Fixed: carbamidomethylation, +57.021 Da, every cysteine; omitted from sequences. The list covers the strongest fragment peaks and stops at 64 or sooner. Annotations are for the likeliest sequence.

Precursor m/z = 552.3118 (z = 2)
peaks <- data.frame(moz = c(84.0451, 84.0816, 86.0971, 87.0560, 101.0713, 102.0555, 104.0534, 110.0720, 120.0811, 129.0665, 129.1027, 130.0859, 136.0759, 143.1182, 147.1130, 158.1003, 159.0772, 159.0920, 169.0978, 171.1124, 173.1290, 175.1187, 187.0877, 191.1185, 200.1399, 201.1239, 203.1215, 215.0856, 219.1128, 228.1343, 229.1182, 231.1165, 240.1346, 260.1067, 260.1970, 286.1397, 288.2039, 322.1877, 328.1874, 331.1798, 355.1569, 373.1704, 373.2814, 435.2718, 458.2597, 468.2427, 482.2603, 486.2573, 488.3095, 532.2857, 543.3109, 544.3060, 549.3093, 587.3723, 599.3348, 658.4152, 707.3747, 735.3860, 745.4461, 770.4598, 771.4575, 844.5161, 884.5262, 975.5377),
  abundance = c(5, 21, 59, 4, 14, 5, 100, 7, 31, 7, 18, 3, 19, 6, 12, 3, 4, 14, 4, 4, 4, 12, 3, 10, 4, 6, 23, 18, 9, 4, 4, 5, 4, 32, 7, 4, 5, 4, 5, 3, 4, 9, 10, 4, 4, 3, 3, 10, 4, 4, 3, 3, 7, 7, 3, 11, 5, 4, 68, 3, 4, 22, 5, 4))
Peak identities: immonium M 104.0534; y7 745.4461; immonium L/I 86.0971; b3 260.1067; int MV-28 203.1215; y8 844.5161; immonium K-17 84.0816; y1-18 129.1027; a2 101.0713; y1 147.1130; y6 658.4152; y3 373.2814; int SAVD 373.1704; y5 587.3723; b2 129.0665; y2 260.1970; int DL-28 201.1239; int AV-28 143.1182; int VDL 328.1874; int MV 231.1165; int AV 171.1124; y4 488.3095; int AVD 286.1397; int DL 229.1182; int SA 159.0772; y1-17 130.0859; prec-18^2 543.3109
Leading candidate: GAMVSAVDLLK - 99%
Precursor mass error: +3.1 ppm | Bonds covered: 9 of 10 | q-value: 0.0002 | From protein: Homoserine kinase (ANACAC_03243, B0MH06) | Observed mass: 1102.609 Da | Order taken from the database: G1-A2

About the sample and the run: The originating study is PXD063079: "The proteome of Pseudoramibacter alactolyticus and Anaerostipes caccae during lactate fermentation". Species listed for the study: Anaerostipes caccae and Pseudoramibacter alactolyticus. Sample conditions: material: cells; time: mid-exponential phase. The proteins had been digested by trypsin. These are HCD spectra acquired on Q Exactive.